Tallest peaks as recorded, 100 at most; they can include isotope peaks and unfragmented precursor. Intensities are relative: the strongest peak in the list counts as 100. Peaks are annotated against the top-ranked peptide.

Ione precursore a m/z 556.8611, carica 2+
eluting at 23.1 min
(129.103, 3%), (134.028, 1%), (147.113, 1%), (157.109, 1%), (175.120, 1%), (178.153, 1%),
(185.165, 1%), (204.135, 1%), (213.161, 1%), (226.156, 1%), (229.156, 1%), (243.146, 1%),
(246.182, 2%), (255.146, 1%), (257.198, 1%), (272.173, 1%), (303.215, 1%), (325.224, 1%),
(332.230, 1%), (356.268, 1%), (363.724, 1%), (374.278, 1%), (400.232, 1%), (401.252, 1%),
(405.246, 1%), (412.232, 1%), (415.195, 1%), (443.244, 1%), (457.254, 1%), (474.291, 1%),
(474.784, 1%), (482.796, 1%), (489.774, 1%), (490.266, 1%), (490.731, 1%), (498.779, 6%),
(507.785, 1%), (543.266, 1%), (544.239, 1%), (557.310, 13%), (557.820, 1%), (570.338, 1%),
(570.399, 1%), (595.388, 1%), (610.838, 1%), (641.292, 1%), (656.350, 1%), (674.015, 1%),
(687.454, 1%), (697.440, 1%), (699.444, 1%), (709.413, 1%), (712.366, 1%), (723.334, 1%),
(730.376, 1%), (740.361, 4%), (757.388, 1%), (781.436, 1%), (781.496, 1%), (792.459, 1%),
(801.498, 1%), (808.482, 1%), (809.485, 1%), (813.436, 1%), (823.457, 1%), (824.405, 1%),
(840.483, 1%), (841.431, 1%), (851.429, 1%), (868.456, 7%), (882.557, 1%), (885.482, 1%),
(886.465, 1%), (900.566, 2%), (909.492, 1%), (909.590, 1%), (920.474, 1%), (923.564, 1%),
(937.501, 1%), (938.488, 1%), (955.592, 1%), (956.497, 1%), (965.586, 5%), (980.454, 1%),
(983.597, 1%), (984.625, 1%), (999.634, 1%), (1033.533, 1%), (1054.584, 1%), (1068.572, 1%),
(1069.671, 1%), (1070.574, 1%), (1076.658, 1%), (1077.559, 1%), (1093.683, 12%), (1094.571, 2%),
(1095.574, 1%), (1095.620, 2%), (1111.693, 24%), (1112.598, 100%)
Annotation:
129.10 y1-H2O
147.11 y1
185.17 a2
204.14 y2
213.16 b2
332.23 y3
401.25 y7 2+
687.45 y6
781.50 b7
801.50 y7
900.57 y8
909.59 b8
999.63 y9
Top hit: IVVNKQVKGK (0.60)
Measured neutral mass: 1111.708 Da

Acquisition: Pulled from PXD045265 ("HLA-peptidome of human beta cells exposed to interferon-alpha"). Sample organism: Homo sapiens. The sample: strain: ECN90 beta-cell line; material: pancreatic beta cells; treatment: interferon-alpha; fraction: odd HPLC fractions pool. The peptides went into the measurement without being digested by a protease. Mass spectrometer: Q Exactive HF.